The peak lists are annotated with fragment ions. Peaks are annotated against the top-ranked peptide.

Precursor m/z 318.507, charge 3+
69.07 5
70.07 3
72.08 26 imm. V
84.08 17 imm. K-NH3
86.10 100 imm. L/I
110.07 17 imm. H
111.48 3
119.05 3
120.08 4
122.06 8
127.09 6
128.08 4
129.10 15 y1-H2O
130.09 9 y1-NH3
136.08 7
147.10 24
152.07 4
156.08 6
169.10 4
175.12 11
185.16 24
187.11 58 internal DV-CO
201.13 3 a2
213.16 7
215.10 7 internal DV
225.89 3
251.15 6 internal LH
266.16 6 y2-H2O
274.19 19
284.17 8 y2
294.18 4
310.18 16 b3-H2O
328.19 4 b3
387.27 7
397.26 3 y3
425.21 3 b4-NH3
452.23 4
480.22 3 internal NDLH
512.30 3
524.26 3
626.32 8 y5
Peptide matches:
1) IDVNDLHK, probability 0.85
Formula: C41H68N12O14
Matched intensity: 65%
Source protein: Amino acid ABC transporter, ATP-binding protein (SP_1242, A0A0H2UQ97)
Position in protein: 6-13
Taxon: Streptococcus pneumoniae
Order not shown by the fragments: I1-V3, N4-D5, H7-K8

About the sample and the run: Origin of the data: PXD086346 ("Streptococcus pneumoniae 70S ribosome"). In terms of species, the sample is from Streptococcus pneumoniae TIGR4. The sample: strain: TIGR4; material: purified 70S ribosome; genotype: wild type; extract: in-gel trypsin digest, three gel slices. Protease for the digest: trypsin. Instrument | Q Exactive HF.